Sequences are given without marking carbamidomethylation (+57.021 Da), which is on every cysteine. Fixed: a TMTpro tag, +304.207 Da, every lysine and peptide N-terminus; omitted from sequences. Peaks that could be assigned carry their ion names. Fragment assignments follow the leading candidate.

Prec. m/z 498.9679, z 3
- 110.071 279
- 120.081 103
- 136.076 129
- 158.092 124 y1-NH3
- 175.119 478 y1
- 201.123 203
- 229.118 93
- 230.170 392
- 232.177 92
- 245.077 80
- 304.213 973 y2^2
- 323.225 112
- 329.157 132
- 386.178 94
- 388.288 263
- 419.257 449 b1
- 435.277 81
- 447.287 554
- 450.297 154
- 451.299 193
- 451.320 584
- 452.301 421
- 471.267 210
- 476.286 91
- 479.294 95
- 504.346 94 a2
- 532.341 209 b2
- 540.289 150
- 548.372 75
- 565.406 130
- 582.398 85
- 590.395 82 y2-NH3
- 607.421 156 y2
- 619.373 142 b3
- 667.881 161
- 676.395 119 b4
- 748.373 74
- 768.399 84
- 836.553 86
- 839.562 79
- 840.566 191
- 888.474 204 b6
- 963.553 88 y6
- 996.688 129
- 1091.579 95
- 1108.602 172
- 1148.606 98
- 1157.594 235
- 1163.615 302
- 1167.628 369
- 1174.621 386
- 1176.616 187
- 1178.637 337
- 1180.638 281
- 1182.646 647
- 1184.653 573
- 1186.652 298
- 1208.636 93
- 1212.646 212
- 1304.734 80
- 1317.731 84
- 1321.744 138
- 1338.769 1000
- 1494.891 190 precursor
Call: NLSGPDKR
Reliability: confident, 99%
Modifications: only the fixed ones
Precursor mass error: +0.5 ppm
Share of listed intensity explained: 23%
Bond coverage: 6 of 7
Order taken from the database: P5-D6

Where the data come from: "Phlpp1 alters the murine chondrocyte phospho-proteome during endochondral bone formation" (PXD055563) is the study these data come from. Organism: Mus musculus. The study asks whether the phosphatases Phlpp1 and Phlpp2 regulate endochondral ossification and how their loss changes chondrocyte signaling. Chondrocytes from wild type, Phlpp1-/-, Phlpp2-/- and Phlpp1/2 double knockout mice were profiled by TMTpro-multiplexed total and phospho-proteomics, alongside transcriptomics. Recorded for this sample: material: chondrocytes; extract: total protein (unenriched); fraction: 09. The digestion used trypsin. Acquired on Orbitrap Fusion Lumos.